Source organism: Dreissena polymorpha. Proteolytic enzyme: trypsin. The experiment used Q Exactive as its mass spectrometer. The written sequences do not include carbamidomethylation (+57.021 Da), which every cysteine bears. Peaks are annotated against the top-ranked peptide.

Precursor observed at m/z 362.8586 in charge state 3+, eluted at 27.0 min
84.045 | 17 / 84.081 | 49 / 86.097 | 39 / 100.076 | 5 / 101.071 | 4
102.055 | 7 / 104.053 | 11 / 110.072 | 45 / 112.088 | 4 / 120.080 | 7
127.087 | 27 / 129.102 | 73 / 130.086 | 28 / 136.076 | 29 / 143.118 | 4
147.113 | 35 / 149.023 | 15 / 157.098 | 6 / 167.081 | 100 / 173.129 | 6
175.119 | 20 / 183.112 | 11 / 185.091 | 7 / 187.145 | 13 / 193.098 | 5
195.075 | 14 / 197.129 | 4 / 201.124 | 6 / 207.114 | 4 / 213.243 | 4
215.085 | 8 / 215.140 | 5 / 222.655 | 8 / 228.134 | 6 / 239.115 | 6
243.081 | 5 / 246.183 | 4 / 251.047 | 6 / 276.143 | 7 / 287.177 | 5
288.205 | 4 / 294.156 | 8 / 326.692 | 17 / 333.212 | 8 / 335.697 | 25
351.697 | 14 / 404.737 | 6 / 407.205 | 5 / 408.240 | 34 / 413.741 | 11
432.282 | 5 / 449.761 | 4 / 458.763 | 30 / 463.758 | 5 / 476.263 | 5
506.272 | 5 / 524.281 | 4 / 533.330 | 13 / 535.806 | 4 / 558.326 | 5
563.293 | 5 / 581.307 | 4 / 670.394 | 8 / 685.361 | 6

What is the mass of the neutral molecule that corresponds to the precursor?
It comes to 1085.554 Da, via (m/z − 1.00728) × 3.

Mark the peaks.
147.113 y1 +K | 246.183 y2 +V | 333.212 y3 +S | 432.282 y4 +V | 533.330 y5 +T | 670.394 y6 +H | 335.697 y6^2 | 413.741 y8^2 +GV | 129.102 y1-H2O | 130.086 y1-NH3 | 326.692 y6-H2O^2 | 404.737 y8-H2O^2 | 243.081 b2-H2O | 102.055 a1 | 294.156 int. GVH | 84.045 imm. E-H2O | 84.081 imm. K-NH3 | 104.053 imm. M | 110.072 imm. H

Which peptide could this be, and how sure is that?
EMGVHTVSVK (secure, 99%)